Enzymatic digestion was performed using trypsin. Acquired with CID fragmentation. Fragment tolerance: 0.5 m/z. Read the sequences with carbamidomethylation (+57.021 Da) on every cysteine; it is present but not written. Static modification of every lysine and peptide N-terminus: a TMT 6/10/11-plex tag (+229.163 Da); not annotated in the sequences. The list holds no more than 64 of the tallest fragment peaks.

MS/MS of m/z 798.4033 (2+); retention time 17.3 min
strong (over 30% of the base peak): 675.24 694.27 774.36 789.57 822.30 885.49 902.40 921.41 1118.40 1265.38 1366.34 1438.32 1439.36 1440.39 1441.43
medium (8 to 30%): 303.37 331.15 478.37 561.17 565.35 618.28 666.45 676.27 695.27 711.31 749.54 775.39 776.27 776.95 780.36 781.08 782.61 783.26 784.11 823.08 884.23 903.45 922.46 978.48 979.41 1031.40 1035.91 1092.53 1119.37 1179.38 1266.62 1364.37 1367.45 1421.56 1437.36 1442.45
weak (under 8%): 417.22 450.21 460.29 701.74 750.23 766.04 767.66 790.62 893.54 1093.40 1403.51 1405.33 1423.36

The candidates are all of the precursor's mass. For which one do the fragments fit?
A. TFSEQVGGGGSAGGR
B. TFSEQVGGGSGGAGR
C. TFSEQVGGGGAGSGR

Answer: B, TFSEQVGGGSGGAGR. The number of matched b and y ions is 19 for A, 22 for B and 19 for C.

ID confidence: 99%
Fragment matches: 331.15 is b1+, 417.22 is y5+, 450.21 is a2+, 460.29 is b2-H2O+, 561.17 is y7+, 565.35 is b3+, 618.28 is y8+, 675.24 is y9+, 694.27 is b4+, 695.27 is b4+ 13C, 774.36 is y10+, 775.39 is y10+ 13C, 789.57 is precursor-H2O++, 822.30 is b5+, 893.54 is a6+, 902.40 is y11+, 921.41 is b6+, 922.46 is b6+ 13C, 978.48 is b7+, 1031.40 is y12+, 1092.53 is b9+, 1093.40 is b9+ 13C, 1118.40 is y13+, 1119.37 is y13+ 13C, 1179.38 is b10+, 1265.38 is y14+, 1403.51 is b14-H2O+, 1421.56 is b14+